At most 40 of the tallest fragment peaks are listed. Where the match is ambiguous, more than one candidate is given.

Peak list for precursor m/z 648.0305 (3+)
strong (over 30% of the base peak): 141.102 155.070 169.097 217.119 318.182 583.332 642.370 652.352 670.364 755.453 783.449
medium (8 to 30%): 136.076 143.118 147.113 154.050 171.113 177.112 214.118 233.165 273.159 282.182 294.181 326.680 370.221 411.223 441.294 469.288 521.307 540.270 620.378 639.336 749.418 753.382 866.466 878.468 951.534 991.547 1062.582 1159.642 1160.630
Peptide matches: {"[Carbamyl]-RIGVNSIPAIEEVNIFK": 0.90}
Formula: C87H144N24O26
Mass error: +0.7 ppm
Bonds covered: 13 of 16
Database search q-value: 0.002
Precursor neutral mass: 1941.070 Da
Peak annotations: [(141.102, "PA-CO internal"), (143.118, "IG-CO internal"), (147.113, "y1"), (169.097, "PA internal"), (171.113, "IG internal"), (214.118, "VN internal"), (282.182, "IPA internal"), (294.181, "y2"), (326.680, "b6-H2O++"), (370.221, "b3"), (411.223, "PAIE internal"), (441.294, "a4"), (469.288, "b4"), (521.307, "y4"), (540.270, "PAIEE internal"), (583.332, "b5"), (620.378, "y5"), (639.336, "PAIEEV internal"), (642.370, "a6"), (652.352, "b6-H2O"), (670.364, "b6"), (749.418, "y6"), (755.453, "a7"), (783.449, "b7"), (878.468, "y7"), (951.534, "b9"), (991.547, "y8"), (1062.582, "y9"), (1159.642, "y10")]

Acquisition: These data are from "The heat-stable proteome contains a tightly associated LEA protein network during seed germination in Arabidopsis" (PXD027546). The sample analysed here came from Arabidopsis thaliana. Sample details: strain: Col-0; genotype: wild type; extract: heat-stable protein fraction. The proteins were cleaved with trypsin. Instrument = Q Exactive HF; fragmentation = HCD.